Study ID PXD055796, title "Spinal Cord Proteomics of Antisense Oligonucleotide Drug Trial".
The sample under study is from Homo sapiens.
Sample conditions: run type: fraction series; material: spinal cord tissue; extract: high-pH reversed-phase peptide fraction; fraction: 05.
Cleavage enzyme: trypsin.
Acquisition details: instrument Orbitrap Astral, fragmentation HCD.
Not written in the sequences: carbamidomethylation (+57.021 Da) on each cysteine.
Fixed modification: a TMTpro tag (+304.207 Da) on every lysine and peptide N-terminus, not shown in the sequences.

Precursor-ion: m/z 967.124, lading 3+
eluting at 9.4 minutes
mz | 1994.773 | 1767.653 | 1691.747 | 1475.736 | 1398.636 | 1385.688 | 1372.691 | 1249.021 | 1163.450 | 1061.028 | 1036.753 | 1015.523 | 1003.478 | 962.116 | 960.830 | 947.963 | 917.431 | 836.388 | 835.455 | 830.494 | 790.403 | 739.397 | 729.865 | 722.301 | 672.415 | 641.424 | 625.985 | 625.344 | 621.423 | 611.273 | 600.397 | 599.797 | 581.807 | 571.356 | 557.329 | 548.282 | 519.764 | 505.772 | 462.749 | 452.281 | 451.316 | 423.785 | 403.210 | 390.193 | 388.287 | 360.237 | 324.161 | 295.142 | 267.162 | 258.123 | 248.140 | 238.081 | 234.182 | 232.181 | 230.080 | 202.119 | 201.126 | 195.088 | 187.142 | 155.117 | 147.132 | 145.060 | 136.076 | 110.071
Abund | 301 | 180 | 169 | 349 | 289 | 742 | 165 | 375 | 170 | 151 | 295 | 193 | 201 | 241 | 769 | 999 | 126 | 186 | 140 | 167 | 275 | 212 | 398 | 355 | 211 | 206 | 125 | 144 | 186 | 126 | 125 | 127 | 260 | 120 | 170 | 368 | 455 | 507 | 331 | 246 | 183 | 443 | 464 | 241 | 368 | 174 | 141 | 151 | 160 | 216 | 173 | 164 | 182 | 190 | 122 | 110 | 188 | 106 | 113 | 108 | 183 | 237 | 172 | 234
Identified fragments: [(110.071, "imm. H"), (451.316, "y1"), (452.281, "b1"), (462.749, "b5²⁺"), (519.764, "b6²⁺"), (548.282, "b7²⁺"), (571.356, "a2"), (672.415, "a3"), (836.388, "b12-H2O²⁺"), (1398.636, "y9")]
Sequence: FFTSHNGMQFSTWDNDNDK 90%
Chemical formula: C116[13C]14H185N29[15N]4O40S; Calculated mass: 2898.3528 Da; Share of listed intensity explained: 16%; Source protein: Fibrinogen gamma chain (FGG, P02679); Location: 329-347; Taxon: Homo sapiens; Measured neutral mass: 2898.350 Da; Order not fixed by the main ion series: F2-H5, M8-F10, S11-D18